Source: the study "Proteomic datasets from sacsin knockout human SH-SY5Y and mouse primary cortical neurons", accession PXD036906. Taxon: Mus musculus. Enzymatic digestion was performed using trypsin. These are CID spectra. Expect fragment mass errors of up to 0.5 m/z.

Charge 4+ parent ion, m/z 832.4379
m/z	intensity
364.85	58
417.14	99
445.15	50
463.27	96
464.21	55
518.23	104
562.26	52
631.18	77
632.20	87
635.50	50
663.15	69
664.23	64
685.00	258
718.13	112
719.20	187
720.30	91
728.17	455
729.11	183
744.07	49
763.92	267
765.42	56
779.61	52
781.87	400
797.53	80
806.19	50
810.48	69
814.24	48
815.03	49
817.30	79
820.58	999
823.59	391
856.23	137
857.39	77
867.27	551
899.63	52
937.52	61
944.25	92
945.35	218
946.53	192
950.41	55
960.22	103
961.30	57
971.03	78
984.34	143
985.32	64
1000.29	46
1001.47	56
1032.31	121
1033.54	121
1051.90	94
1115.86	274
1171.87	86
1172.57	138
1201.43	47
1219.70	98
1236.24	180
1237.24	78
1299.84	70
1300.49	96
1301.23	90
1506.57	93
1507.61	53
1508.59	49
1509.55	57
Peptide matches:
#1 [+229.1629]-RQPSISDQQVSALPYSDQIQQPLTNQR (0.99)
Modified residues: a TMT 6/10/11-plex tag on the N-terminus; Share of listed intensity explained: 46%; Bonds covered: 12 of 26; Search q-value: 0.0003; Source protein: Dual specificity tyrosine-phosphorylation-regulated kinase 1A (Dyrk1a, A1L341); Species: Mus musculus; Measured neutral mass: 3325.722 Da; Residues whose order the peaks leave open: R1-V10, S11-A12, P14-Y15, S16-D17, N25-R27
Peak identities: 417.14 = y3; 518.23 = y4; 631.18 = y5; 728.17 = y6; 364.85 = y6^2; 856.23 = y7; 984.34 = y8; 685.00 = b10^2; 763.92 = b12^2; 820.58 = b13^2; 950.41 = b15^2; 1051.90 = b17^2; 1115.86 = b18^2; 1172.57 = b19^2; 1236.24 = b20^2; 1300.49 = b21^2; 971.03 = y17-H2O^2; 1509.55 = b12-NH3; 729.11 = y6 13C; 857.39 = y7 13C; 985.32 = y8 13C